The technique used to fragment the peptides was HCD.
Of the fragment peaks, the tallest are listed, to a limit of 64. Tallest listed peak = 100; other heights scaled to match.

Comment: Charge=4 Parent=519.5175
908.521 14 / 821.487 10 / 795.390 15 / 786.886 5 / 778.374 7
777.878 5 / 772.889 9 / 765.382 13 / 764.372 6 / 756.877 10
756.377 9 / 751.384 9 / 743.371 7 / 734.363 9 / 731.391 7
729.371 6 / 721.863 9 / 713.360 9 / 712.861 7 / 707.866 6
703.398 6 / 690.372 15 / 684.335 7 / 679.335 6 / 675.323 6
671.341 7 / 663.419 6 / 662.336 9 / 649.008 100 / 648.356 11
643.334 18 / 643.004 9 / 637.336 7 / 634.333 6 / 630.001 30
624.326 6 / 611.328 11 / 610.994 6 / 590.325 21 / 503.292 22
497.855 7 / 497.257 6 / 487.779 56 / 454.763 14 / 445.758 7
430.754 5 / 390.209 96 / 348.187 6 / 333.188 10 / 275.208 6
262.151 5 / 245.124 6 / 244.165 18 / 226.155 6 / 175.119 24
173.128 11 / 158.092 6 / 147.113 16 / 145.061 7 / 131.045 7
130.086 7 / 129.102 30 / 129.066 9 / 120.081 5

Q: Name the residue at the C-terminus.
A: Arginine [R].

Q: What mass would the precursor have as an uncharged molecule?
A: 2074.041 Da, from (m/z − 1.00728) × 4.

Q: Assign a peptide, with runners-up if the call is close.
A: [+43.0058]-SGGGTHRPPRGPPSTSLGASR
Estimated confidence: 99%

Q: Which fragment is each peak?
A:
- internal GA, 129.066
- b1, 131.045
- y1-NH3, 158.092
- y1, 175.119
- y2-NH3, 245.124
- y2, 262.151
- y3, 333.188
- y4, 390.209
- y5, 503.292
- y6, 590.325
- y18^3+, 610.994
- y18^3+ isotope, 611.328
- y19^3+, 630.001
- y20^3+, 649.008
- b14-NH3^2+, 684.335
- y14^2+, 690.372
- b15-H2O^2+, 734.363
- b15^2+, 743.371
- b16-H2O^2+, 777.878
- b16-NH3^2+, 778.374
- b16^2+, 786.886

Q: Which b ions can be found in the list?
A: b1, b15 and b16.

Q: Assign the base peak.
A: That peak, m/z 649.008, is y20^3+: the last 20 residues (GGGTHRPPRGPPSTSLGASR), charge 3+.

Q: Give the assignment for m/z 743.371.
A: The peak at m/z 743.371 is the ion b15^2+, which here means the first 15 residues (SGGGTHRPPRGPPST), charge 2+.

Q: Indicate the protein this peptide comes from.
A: Unconventional myosin-If (MYO1F, O00160), residues 973 to 993.